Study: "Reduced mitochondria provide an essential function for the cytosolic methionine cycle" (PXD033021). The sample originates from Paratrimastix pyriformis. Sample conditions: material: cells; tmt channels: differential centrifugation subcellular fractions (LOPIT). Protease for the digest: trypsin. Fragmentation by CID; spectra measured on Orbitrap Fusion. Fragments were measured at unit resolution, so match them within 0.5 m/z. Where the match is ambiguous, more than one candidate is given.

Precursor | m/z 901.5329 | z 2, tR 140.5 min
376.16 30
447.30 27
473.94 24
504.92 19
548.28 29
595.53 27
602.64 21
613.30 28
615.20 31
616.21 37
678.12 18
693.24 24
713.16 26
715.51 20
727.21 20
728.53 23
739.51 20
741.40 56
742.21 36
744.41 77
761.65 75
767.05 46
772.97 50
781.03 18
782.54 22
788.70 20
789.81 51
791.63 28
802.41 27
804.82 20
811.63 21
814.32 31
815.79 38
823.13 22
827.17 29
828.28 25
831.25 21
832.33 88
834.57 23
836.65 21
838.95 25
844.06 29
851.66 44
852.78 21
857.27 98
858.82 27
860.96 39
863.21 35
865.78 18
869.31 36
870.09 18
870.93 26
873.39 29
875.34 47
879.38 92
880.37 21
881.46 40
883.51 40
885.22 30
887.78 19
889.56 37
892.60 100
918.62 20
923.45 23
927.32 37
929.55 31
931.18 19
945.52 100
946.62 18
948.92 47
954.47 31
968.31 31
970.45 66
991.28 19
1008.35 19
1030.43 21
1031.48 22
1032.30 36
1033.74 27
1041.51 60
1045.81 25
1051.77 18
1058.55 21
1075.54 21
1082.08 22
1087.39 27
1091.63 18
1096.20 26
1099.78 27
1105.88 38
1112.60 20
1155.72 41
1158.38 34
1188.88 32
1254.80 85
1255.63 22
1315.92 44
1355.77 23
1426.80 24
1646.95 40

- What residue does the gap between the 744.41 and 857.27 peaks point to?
  They sit 112.86 apart, and that matches leucine or isoleucine (L/I) (residue mass 113.08).

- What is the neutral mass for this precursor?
  The value is 1801.051 Da, the product of (m/z − 1.00728) and 2.

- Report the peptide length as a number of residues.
  12 residues long.

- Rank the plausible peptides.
  (tmt)-AWEQILANVTAK(tmt) - near certain

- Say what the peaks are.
  376.16: y1, 447.30: y2, 548.28: y3, 616.21: b3, 727.21: b4-NH3, 744.41: b4, 761.65: y5, 832.33: y6, 857.27: b5, 892.60: prec-H2O^2, 945.52: y7, 946.62: y7+i, 970.45: b6, 1041.51: b7, 1058.55: y8, 1155.72: b8, 1254.80: b9, 1255.63: b9+i, 1315.92: y10, 1355.77: b10, 1426.80: b11

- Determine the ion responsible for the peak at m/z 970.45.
  The ion observed at m/z 970.45 is b6. It represents the first 6 residues (AWEQIL), charge 1+.